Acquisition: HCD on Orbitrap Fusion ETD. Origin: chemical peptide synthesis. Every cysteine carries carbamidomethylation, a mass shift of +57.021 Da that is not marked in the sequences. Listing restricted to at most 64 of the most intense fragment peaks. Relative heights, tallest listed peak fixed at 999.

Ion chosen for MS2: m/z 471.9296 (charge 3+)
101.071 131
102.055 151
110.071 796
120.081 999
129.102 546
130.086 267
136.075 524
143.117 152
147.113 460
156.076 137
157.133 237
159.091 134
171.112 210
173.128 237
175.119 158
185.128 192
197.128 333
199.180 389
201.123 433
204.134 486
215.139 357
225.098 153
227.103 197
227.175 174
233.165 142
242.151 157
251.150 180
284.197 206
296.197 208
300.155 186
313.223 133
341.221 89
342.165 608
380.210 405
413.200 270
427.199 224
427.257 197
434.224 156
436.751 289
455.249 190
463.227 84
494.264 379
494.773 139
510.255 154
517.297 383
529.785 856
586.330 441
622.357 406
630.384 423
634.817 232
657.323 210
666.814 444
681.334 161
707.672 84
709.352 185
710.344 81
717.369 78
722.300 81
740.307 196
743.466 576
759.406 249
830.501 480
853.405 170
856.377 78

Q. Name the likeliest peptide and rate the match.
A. ELLADLHGTVAFK
ID confidence: confident

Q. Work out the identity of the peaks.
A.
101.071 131 ?
102.055 151 a1
110.071 796 H immonium
120.081 999 F immonium
129.102 546 y1-H2O
130.086 267 y1-NH3
136.075 524 ?
143.117 152 ?
147.113 460 y1
156.076 137 ?
157.133 237 ?
159.091 134 ?
171.112 210 ?
173.128 237 ?
175.119 158 ?
185.128 192 ?
197.128 333 ?
199.180 389 ?
201.123 433 ?
204.134 486 ?
215.139 357 a2
225.098 153 ?
227.103 197 ?
227.175 174 ?
233.165 142 ?
242.151 157 ?
251.150 180 ?
284.197 206 ?
296.197 208 ?
300.155 186 LAD internal
313.223 133 ?
341.221 89 ?
342.165 608 ?
380.210 405 y7++
413.200 270 ?
427.199 224 ?
427.257 197 b4
434.224 156 ?
436.751 289 y8++
455.249 190 ?
463.227 84 ?
494.264 379 y9++
494.773 139 y9++ 13C
510.255 154 ?
517.297 383 ?
529.785 856 y10++
586.330 441 y11++
622.357 406 y6
630.384 423 ?
634.817 232 ?
657.323 210 ?
666.814 444 ?
681.334 161 ?
707.672 84 ?
709.352 185 ?
710.344 81 ?
717.369 78 ?
722.300 81 ?
740.307 196 ?
743.466 576 ?
759.406 249 y7
830.501 480 ?
853.405 170 ?
856.377 78 ?

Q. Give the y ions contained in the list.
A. y1, y6, y7, y8, y9, y10 and y11.

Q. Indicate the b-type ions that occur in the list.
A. b4.

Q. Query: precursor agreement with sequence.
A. The mass error is +0.4 ppm, as the calculated m/z is 471.9294.

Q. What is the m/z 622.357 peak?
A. The signal at m/z 622.357 is annotated y6: the last 6 residues (GTVAFK), charge 1+.